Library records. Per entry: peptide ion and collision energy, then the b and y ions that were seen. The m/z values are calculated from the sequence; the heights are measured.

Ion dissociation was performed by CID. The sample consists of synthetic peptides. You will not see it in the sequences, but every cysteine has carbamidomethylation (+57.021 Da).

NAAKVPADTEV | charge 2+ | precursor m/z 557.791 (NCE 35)
186.0873	7	b2
242.6475	1	b5^2+
247.1288	2	y2
257.1244	10	b3
326.6925	2	b7^2+
348.1765	3	y3
384.2060	3	b8^2+
385.2194	9	b4
429.7320	3	y8^2+
434.7298	6	b9^2+
463.2035	4	y4
465.2505	3	y9^2+
484.2878	35	b5
499.2511	100	b10^2+
500.7691	13	y10^2+
534.2406	6	y5
631.2933	29	y6
652.3777	4	b7
730.3618	11	y7
767.4046	8	b8
858.4567	9	y8
868.4523	12	b9
929.4938	19	y9
997.4949	5	b10

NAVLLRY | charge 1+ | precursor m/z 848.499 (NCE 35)
285.1557	28	b3
338.1823	7	y2
398.2398	26	b4
451.2664	5	y3
511.3239	20	b5
564.3504	7	y4
663.4188	4	y5
667.4250	100	b6
734.4559	5	y6

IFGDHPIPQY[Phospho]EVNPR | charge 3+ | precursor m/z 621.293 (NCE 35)
261.1598	4	b2
272.1717	4	y2
386.2146	5	y3
390.7056	2	b7^2+
429.1813	1	y6^2+
439.2320	1	b8^2+
485.2831	4	y4
493.2106	2	y7^2+
503.2613	5	b9^2+
541.7369	100	y8^2+
570.2671	4	b5
598.2790	4	y9^2+
614.3256	5	y5
646.8054	5	y10^2+
667.3198	1	b6
689.2974	6	b11^2+
715.3348	1	y11^2+
738.8316	4	b12^2+
780.4039	34	b7
795.8530	2	b13^2+
801.3590	56	y13^2+
844.3795	1	b14^2+
857.3553	7	y6
874.8932	12	y14^2+
1082.4667	2	y8